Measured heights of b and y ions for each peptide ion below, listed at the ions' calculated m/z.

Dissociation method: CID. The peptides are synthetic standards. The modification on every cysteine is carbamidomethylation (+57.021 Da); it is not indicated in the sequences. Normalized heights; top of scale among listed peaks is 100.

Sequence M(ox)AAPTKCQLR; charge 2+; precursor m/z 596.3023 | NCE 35
[175.119, 2] (y1), [219.080, 24] (b2), [288.203, 2] (y2), [290.117, 16] (b3), [352.697, 1] (y5++), [403.221, 2] (y6++), [416.262, 3] (y3), [451.747, 35] (y7++), [487.266, 39] (y8++), [488.217, 2] (b5),
[509.246, 1] (b9++), [522.785, 4] (y9++), [576.292, 16] (y4), [616.312, 1] (b6), [704.387, 5] (y5), [776.343, 1] (b7), [805.435, 3] (y6), [902.488, 100] (y7), [904.402, 2] (b8), [973.525, 9] (y8),
[1017.486, 3] (b9), [1044.562, 1] (y9)

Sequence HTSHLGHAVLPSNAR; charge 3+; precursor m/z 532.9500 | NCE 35
[175.119, 5] (y1), [180.603, 1] (y3++), [224.119, 1] (y4++), [232.106, 1] (b4++), [239.114, 6] (b2), [246.156, 4] (y2), [272.646, 5] (y5++), [288.648, 1] (b5++), [317.159, 1] (b6++), [326.146, 1] (b3),
[329.188, 2] (y6++), [360.199, 1] (y3), [378.722, 1] (y7++), [385.688, 7] (b7++), [414.240, 2] (y8++), [421.207, 25] (b8++), [463.205, 2] (b4), [470.741, 36] (b9++), [482.770, 6] (y9++), [511.281, 12] (y10++),
[527.283, 100] (b10++), [544.284, 38] (y5), [567.823, 3] (y11++), [575.809, 2] (b11++), [576.289, 2] (b5), [619.325, 1] (b12++), [633.310, 7] (b6), [657.368, 47] (y6), [676.347, 13] (b13++), [679.868, 16] (y13++),
[730.392, 17] (y14++), [756.436, 14] (y7), [770.369, 4] (b7), [827.473, 11] (y8), [841.406, 1] (b8), [940.475, 1] (b9), [964.532, 1] (y9), [1053.559, 2] (b10)

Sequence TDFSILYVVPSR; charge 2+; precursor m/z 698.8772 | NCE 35
[217.082, 1] (b2), [262.151, 1] (y2), [359.204, 77] (y3), [364.150, 3] (b3), [417.248, 1] (y7++), [451.182, 2] (b4), [458.272, 100] (y4), [473.790, 1] (y8++), [517.306, 1] (y9++), [557.341, 45] (y5),
[564.266, 15] (b5), [590.840, 6] (y10++), [648.353, 1] (y11++), [677.350, 31] (b6), [720.404, 72] (y6), [833.488, 66] (y7), [840.414, 20] (b7), [939.482, 63] (b8), [946.572, 7] (y8), [1033.604, 6] (y9),
[1038.551, 61] (b9), [1135.603, 1] (b10), [1180.672, 3] (y10), [1222.635, 1] (b11), [1295.699, 1] (y11)

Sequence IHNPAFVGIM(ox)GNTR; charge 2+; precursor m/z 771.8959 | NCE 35
[251.150, 38] (b2), [276.167, 4] (y2), [365.193, 46] (b3), [390.210, 2] (y3), [390.214, 2] (b7++), [432.224, 2] (y8++), [447.231, 7] (y4), [462.246, 2] (b4), [475.266, 3] (b9++), [533.283, 3] (b5),
[541.277, 3] (y10++), [577.295, 6] (b11++), [589.803, 4] (y11++), [594.266, 11] (y5), [634.316, 4] (b12++), [646.824, 10] (y12++), [680.352, 16] (b6), [707.350, 9] (y6), [715.354, 24] (y13++), [764.372, 100] (y7),
[779.420, 5] (b7), [836.441, 3] (b8), [863.440, 17] (y8), [949.525, 5] (b9), [1010.509, 12] (y9), [1081.546, 3] (y10), [1096.561, 4] (b10), [1153.582, 3] (b11), [1178.599, 92] (y11), [1267.625, 1] (b12),
[1292.642, 62] (y12), [1368.673, 2] (b13)

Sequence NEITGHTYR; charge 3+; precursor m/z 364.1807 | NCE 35
[175.119, 3] (y1), [220.119, 1] (y3++), [244.093, 15] (b2), [288.648, 9] (y4++), [317.159, 11] (y5++), [326.656, 4] (b6++), [357.177, 9] (b3), [367.683, 5] (y6++), [377.180, 1] (b7++), [424.225, 100] (y7++),
[439.230, 5] (y3), [458.225, 2] (b4), [458.712, 2] (b8++), [488.746, 8] (y8++), [515.246, 1] (b5), [576.289, 1] (y4), [633.310, 1] (y5), [734.358, 1] (y6)

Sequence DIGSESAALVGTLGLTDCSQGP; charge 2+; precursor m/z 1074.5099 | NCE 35
[373.172, 1] (b4), [388.183, 1] (y4), [502.214, 1] (b5), [548.213, 4] (y5), [589.246, 1] (b6), [660.284, 4] (b7), [663.240, 5] (y6), [731.321, 10] (b8), [764.288, 12] (y7), [844.405, 28] (b9),
[877.372, 4] (y8), [934.393, 38] (y9), [943.473, 74] (b10), [1000.495, 6] (b11), [1047.478, 10] (y10), [1101.542, 7] (b12), [1148.525, 4] (y11), [1205.547, 100] (y12), [1214.626, 12] (b13), [1271.648, 3] (b14),
[1304.615, 27] (y13), [1384.732, 15] (b15), [1417.699, 15] (y14), [1485.780, 9] (b16), [1488.736, 5] (y15), [1559.773, 2] (y16), [1600.807, 2] (b17), [1646.805, 3] (y17), [1760.837, 1] (b18), [1775.848, 1] (y18),
[1862.880, 1] (y19), [1975.928, 2] (b20)

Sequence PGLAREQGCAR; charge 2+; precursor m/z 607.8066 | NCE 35
[175.119, 9] (y1), [246.156, 7] (y2), [248.156, 1] (b5++), [268.166, 11] (b3), [296.137, 2] (y5++), [339.203, 11] (b4), [360.658, 2] (y6++), [376.706, 3] (b7++), [405.217, 2] (b8++), [406.187, 8] (y3),
[438.709, 9] (y7++), [463.208, 31] (y4), [474.227, 14] (y8++), [485.232, 14] (b9++), [495.304, 28] (b5), [520.751, 13] (b10++), [530.769, 18] (y9++), [559.280, 30] (y10++), [591.267, 100] (y5), [624.346, 42] (b6),
[720.309, 60] (y6), [752.405, 20] (b7), [809.426, 11] (b8), [876.410, 2] (y7), [947.448, 1] (y8), [969.457, 7] (b9), [1040.494, 49] (b10), [1060.532, 4] (y9), [1117.553, 1] (y10)

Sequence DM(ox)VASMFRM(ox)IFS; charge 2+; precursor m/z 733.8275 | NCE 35
[253.118, 6] (y2), [263.070, 2] (b2), [362.138, 4] (b3), [366.202, 1] (y3), [433.175, 3] (b4), [474.228, 1] (y7++), [513.238, 2] (y4), [517.744, 1] (y8++), [520.207, 2] (b5), [551.230, 22] (b9++),
[553.262, 1] (y9++), [607.772, 48] (b10++), [651.248, 3] (b6), [669.339, 7] (y5), [676.314, 2] (y11++), [681.306, 100] (b11++), [798.316, 3] (b7), [816.407, 7] (y6), [947.448, 3] (y7), [954.417, 4] (b8),
[1034.480, 8] (y8), [1101.453, 4] (b9), [1105.517, 5] (y9), [1204.585, 3] (y10), [1214.537, 31] (b10)

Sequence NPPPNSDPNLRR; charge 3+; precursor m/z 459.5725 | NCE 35
[166.114, 1] (y2++), [175.119, 1] (y1), [212.103, 8] (b2), [279.677, 1] (y4++), [309.156, 2] (b3), [328.204, 100] (y5++), [331.220, 1] (y2), [385.717, 1] (y6++), [406.208, 1] (b4), [429.233, 1] (y7++),
[444.304, 2] (y3), [486.254, 1] (y8++), [534.781, 17] (y9++), [558.347, 1] (y4), [583.307, 82] (y10++), [601.799, 1] (b11++), [607.283, 1] (b6), [631.834, 3] (y11++), [655.400, 1] (y5), [722.310, 17] (b7),
[770.427, 1] (y6), [819.363, 1] (b8), [857.459, 1] (y7)

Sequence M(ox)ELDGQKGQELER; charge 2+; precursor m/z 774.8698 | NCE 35
[277.085, 10] (b2), [304.162, 6] (y2), [366.188, 2] (y6++), [390.169, 15] (b3), [409.689, 5] (b7++), [417.246, 6] (y3), [430.235, 3] (y7++), [438.200, 5] (b8++), [494.265, 2] (y8++), [505.196, 27] (b4),
[522.775, 21] (y9++), [546.288, 8] (y4), [562.218, 9] (b5), [566.751, 2] (b10++), [580.289, 16] (y10++), [636.831, 55] (y11++), [674.347, 12] (y5), [690.276, 26] (b6), [701.352, 13] (y12++), [731.368, 100] (y6),
[818.371, 6] (b7), [859.463, 10] (y7), [987.522, 9] (y8), [1003.451, 4] (b9), [1044.543, 63] (y9), [1132.494, 3] (b10), [1159.570, 38] (y10), [1272.654, 9] (y11), [1374.621, 4] (b12), [1401.697, 1] (y12)

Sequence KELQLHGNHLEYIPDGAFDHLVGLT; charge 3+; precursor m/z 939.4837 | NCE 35
[290.171, 1] (y3), [320.195, 1] (y6++), [371.229, 1] (b3), [375.219, 1] (b6++), [389.239, 1] (y4), [451.243, 1] (y8++), [460.751, 1] (b8++), [499.287, 1] (b4), [502.324, 1] (y5), [515.272, 1] (y10++),
[529.281, 2] (b9++), [585.823, 7] (b10++), [612.372, 3] (b5), [621.312, 3] (y12++), [639.382, 3] (y6), [650.344, 15] (b11++), [731.875, 26] (b12++), [749.430, 4] (b6), [754.409, 1] (y7), [759.385, 1] (y14++),
[788.418, 100] (b13++), [806.452, 2] (b7), [823.907, 2] (y15++), [836.944, 3] (b14++), [880.449, 3] (y16++), [894.457, 25] (b15++), [901.478, 5] (y8), [920.495, 4] (b8), [922.968, 3] (b16++), [958.487, 3] (b17++),
[972.515, 1] (y9), [1006.000, 1] (y18++), [1029.536, 9] (y10), [1032.021, 3] (b18++), [1034.510, 4] (y19++), [1057.554, 2] (b9), [1089.534, 8] (b19++), [1103.040, 3] (y20++), [1144.563, 3] (y11), [1158.064, 6] (b20++),
[1159.582, 2] (y21++), [1170.638, 1] (b10), [1214.606, 12] (b21++), [1223.611, 6] (y22++), [1241.616, 70] (y12), [1264.140, 4] (b22++), [1280.153, 3] (y23++), [1292.651, 5] (b23++), [1299.680, 1] (b11), [1344.674, 3] (y24++),
[1349.193, 3] (b24++), [1354.700, 4] (y13), [1462.744, 1] (b12), [1517.763, 3] (y14), [1575.828, 4] (b13), [1646.806, 2] (y15), [1759.890, 1] (y16), [1787.907, 1] (b15)

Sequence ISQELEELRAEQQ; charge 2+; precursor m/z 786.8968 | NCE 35
[275.135, 14] (y2), [329.182, 7] (b3), [404.178, 3] (y3), [437.225, 1] (y7++), [458.225, 15] (b4), [475.215, 21] (y4), [501.746, 1] (y8++), [549.793, 2] (b9++), [558.288, 1] (y9++), [571.309, 13] (b5),
[585.312, 2] (b10++), [622.810, 1] (y10++), [631.316, 88] (y5), [649.833, 13] (b11++), [686.839, 16] (y11++), [700.351, 17] (b6), [713.862, 66] (b12++), [730.355, 5] (y12++), [744.400, 34] (y6), [829.394, 22] (b7),
[873.442, 37] (y7), [942.478, 38] (b8), [1002.485, 50] (y8), [1098.579, 83] (b9), [1115.569, 20] (y9), [1169.616, 36] (b10), [1244.612, 10] (y10), [1298.659, 100] (b11), [1372.670, 1] (y11), [1426.717, 51] (b12),
[1459.702, 1] (y12)

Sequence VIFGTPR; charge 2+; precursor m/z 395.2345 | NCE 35
[175.119, 1] (y1), [213.160, 37] (b2), [272.172, 1] (y2), [289.158, 5] (y5++), [345.700, 1] (y6++), [360.228, 6] (b3), [373.219, 1] (y3), [417.250, 1] (b4), [430.241, 8] (y4), [518.297, 1] (b5),
[577.309, 100] (y5), [615.350, 1] (b6), [690.393, 1] (y6)

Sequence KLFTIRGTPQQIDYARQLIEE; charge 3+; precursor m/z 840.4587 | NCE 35
[242.186, 1] (b2), [277.103, 2] (y2), [302.197, 1] (b5++), [380.247, 1] (b6++), [389.255, 1] (b3), [390.187, 2] (y3), [394.219, 1] (y6++), [408.758, 1] (b7++), [459.282, 1] (b8++), [490.302, 1] (b4),
[503.271, 1] (y4), [507.808, 1] (b9++), [511.269, 1] (y8++), [568.783, 1] (y9++), [571.838, 3] (b10++), [603.386, 1] (b5), [625.325, 1] (y10++), [631.330, 2] (y5), [635.867, 7] (b11++), [689.354, 1] (y11++),
[692.409, 15] (b12++), [749.922, 19] (b13++), [753.383, 2] (y12++), [759.488, 2] (b6), [787.431, 5] (y6), [801.910, 8] (y13++), [816.509, 1] (b7), [831.454, 5] (b14++), [852.434, 1] (y14++), [858.468, 5] (y7),
[866.973, 2] (b15++), [880.944, 1] (y15++), [917.557, 8] (b8), [945.023, 9] (b16++), [958.995, 4] (y16++), [1009.053, 9] (b17++), [1014.609, 2] (b9), [1015.537, 2] (y17++), [1021.531, 12] (y8), [1065.595, 48] (b18++),
[1066.061, 48] (y18++), [1122.137, 100] (b19++), [1136.558, 15] (y9), [1139.595, 45] (y19++), [1142.668, 3] (b10), [1186.658, 28] (b20++), [1196.137, 46] (y20++), [1249.642, 5] (y10), [1270.727, 1] (b11), [1377.701, 1] (y11),
[1383.811, 1] (b12), [1498.838, 1] (b13), [1505.759, 1] (y12), [1602.812, 1] (y13), [1760.881, 1] (y15)